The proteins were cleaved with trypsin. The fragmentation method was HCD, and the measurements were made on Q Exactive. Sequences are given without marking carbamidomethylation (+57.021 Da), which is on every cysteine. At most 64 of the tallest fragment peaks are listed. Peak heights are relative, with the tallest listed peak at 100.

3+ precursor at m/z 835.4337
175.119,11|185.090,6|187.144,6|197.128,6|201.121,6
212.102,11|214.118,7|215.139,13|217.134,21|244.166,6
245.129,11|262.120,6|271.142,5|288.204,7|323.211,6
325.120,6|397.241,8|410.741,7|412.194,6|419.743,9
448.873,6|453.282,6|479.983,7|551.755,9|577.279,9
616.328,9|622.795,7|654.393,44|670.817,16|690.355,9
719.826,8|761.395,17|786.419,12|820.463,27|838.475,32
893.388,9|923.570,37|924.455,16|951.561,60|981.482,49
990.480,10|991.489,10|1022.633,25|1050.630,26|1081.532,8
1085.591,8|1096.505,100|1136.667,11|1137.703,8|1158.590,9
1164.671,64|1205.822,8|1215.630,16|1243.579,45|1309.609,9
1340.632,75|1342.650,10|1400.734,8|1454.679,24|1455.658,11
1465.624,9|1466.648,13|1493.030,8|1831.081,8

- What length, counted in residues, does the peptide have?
  Peptide length = 23 residues.

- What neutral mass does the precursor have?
  It is 2503.279 Da, since (m/z − 1.00728) × 3 gives that value.

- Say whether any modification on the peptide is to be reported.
  No modifications to list.

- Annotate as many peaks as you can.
  y1+ +R (175.119), y5+ (577.279), y6+ +L (690.355), y7+ +A (761.395), y8+ +Y (924.455), y9+ +G (981.482), y10+ +D (1096.505), y11+ +F (1243.579), y12+ +P (1340.632), y12++ (670.817), y13+ +N (1454.679), b6+ (654.393), b8+ +PS (838.475), b8++ (419.743), b9+ +I (951.561), b10+ +V (1050.630), b11+ +N (1164.671), b8-H2O+ (820.463), b8-H2O++ (410.741), a9+ (923.570), a10+ (1022.633), internal-PS (185.090), internal-VP (197.128), internal-SI (201.121), internal-NP (212.102), internal-VN (214.118), internal-PF-CO (217.134), internal-PF (245.129), internal-VPSI (397.241)

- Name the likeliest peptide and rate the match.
  #1 LIRDGVPSIVNPFDGYALEMAAR (probable, 90%)

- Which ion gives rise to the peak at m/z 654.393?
  The signal at m/z 654.393 corresponds to b6+, namely the first 6 residues (LIRDGV), charge 1+.

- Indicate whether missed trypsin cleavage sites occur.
  1 altogether: after R3.

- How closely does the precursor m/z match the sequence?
  The theoretical m/z is 835.4371, which gives an error of -4.0 ppm.

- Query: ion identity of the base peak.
  m/z 1096.505, ion y10+, the last 10 residues (DGYALEMAAR), charge 1+.